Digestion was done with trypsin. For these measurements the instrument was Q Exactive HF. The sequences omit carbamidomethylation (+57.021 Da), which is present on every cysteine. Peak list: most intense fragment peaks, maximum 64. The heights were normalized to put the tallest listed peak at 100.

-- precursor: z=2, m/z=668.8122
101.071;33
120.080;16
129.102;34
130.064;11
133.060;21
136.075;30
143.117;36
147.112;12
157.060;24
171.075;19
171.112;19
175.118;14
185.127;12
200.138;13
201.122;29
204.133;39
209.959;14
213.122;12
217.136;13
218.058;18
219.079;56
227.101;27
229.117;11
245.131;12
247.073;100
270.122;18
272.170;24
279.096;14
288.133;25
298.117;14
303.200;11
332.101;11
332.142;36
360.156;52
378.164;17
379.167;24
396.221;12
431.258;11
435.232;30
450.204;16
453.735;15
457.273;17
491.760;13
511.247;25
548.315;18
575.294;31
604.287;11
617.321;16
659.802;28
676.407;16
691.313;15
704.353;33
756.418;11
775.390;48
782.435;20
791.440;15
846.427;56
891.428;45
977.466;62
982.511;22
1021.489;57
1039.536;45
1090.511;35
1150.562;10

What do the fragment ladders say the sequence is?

The precursor's neutral mass is 1335.610 Da, given m/z 668.8122 and charge 2+.

y series (read from the C-terminus; start 19.018, water plus a proton):
y1 147.112: +128.094 = K
y2 204.133: +57.021 = G
y3 303.200: +99.067 = V
y4 431.258: +128.058 = Q
y? 617.321: +186.063 = a gap that may be W, or A + D, or E + G (this step gives no order)
y? 704.353: +87.032 = S
y? 775.390: +71.037 = A
y? 846.427: +71.037 = A
y? 977.466: +131.039 = M
Gap from the last y ion to MH+: 359.15 = unidentified residues

b ladder, read from the N-terminal end, beginning with a proton (1.007):
b2 247.073: +246.066 = a gap that may be D + M (this step gives no order)
b3 360.156: +113.083 = L/I

Reading, N- to C-terminus: [gap 246.066]LMAAS[gap 186.063]QVGK (unresolved stretches are given as masses). Leu and Ile weigh the same, so both are written L.

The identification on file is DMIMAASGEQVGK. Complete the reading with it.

The gap of 246.066 is DM, calculated 246.067.
The gap of 186.063 is GE, calculated 186.064.
Its calculated mass is 1335.616 Da, and the precursor gives 1335.610.

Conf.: 99%
Ion assignments: 247.073 = b2; 977.466 = y10; 219.079 = a2; 846.427 = y9; 360.156 = b3; 775.390 = y8; 204.133 = y2; 129.102 = y1-H2O; 101.071 = imm(Q); 704.353 = y7; 659.802 = precursor-H2O²⁺; 617.321 = y6; 147.112 = y1; 303.200 = y3; 431.258 = y4